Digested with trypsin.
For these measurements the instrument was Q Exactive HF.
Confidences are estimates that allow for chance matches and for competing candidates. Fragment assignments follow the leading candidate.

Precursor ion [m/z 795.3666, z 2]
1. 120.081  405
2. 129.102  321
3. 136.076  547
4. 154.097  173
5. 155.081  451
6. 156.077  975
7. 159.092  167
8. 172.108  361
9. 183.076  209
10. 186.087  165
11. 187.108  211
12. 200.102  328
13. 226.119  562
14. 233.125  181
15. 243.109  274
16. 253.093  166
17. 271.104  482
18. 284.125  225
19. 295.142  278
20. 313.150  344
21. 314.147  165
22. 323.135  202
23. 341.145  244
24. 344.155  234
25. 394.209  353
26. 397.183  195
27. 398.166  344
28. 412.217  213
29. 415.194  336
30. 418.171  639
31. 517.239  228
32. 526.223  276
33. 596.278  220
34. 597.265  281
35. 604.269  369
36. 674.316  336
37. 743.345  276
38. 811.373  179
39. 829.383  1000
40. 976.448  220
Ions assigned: 829.383 -> y7 | 156.077 -> y1 | 418.171 -> y3 | 226.119 -> int(PQ) | 271.104 -> y2 | 120.081 -> imm. F | 604.269 -> y5 | 172.108 -> a2 | 398.166 -> b5-NH3 | 313.150 -> int(PQS) | 674.316 -> int(PQSVFD) | 415.194 -> b5 | 200.102 -> b2 | 597.265 -> b7-NH3 | 295.142 -> int(PQS-H2O) | 526.223 -> b6-NH3 | 743.345 -> b8-H2O | 243.109 -> int(GGQ) | 341.145 -> b4-NH3 | 344.155 -> int(TGGQ) | 517.239 -> y4 | 284.125 -> b3-NH3 | 596.278 -> b7-H2O | 976.448 -> y8 | 412.217 -> int(PQSV) | 187.108 -> int(SV) | 183.076 -> b2-NH3 | 397.183 -> b5-H2O | 811.373 -> y7-H2O | 253.093 -> y2-H2O | 314.147 -> int(GGQA) | 186.087 -> int(GQ)
Likeliest peptide: QATGGQAFPQSVFDH
Reliability: 90%
Modified residues: none
Molecular formula: C70H100N20O23
Calculated monoisotopic mass: 1588.7270 Da
Matched intensity: 82%
Bonds covered: 9 of 14
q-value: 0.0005
Measured neutral mass: 1588.719 Da
Order taken from the database: Q1-A2, T3-G5, Q6-A7, P9-Q10